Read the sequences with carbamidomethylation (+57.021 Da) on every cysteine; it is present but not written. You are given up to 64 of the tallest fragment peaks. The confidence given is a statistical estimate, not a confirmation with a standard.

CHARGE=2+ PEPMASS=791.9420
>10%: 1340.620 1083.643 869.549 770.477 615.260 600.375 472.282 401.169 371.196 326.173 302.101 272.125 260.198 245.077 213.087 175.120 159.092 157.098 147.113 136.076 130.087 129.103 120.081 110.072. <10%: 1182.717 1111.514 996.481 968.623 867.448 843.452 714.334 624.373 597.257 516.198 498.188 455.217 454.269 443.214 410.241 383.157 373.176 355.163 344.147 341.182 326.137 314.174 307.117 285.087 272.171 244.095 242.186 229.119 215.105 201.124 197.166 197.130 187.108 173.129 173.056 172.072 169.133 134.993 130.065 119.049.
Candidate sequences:
* VGDEVDVVGIKPDIK	high
PTMs: none
Precursor error: +5.1 ppm
Intensity explained: 67%
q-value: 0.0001
Measured neutral mass: 1581.869 Da
Order not shown by the fragments: V1-G2, G9-I10, P12-D13
Peak labels: a2 = 129.103; y1-NH3 = 130.087; y1 = 147.113; b2 = 157.098; internal GD = 173.056; internal VD-CO = 187.108; internal EV-CO = 201.124; internal PD = 213.087; internal VD = 215.105; internal EV = 229.119; internal DE = 245.077; y2 = 260.198; b3 = 272.125; internal GDE = 302.101; internal VDV = 314.174; internal DEV-H2O = 326.137; internal PDI = 326.173; internal KPD = 341.182; internal DEV = 344.147; internal DVVG = 371.196; a4 = 373.176; b4-H2O = 383.157; b4 = 401.169; internal EVDV = 443.214; y4-H2O = 454.269; y4 = 472.282; b6-H2O = 597.257; y5 = 600.375; b6 = 615.260; b7 = 714.334; y7 = 770.477; y8 = 869.549; y9 = 968.623; y10 = 1083.643; y11 = 1182.717
Another precursor seems to contribute: KITQDEFTEMAIR (2+, m/z 791.41): y1 = 175.120; b2 = 242.186; y7 = 867.448; y8 = 996.481; y9 = 1111.514; y11 = 1340.620

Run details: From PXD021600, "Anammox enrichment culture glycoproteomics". The study covers Candidatus Kuenenia stuttgartensis and Candidatus Brocadia sapporoensis. Sample conditions: material: enrichment culture biomass. Proteins were digested with trypsin. Acquisition: HCD on Q Exactive.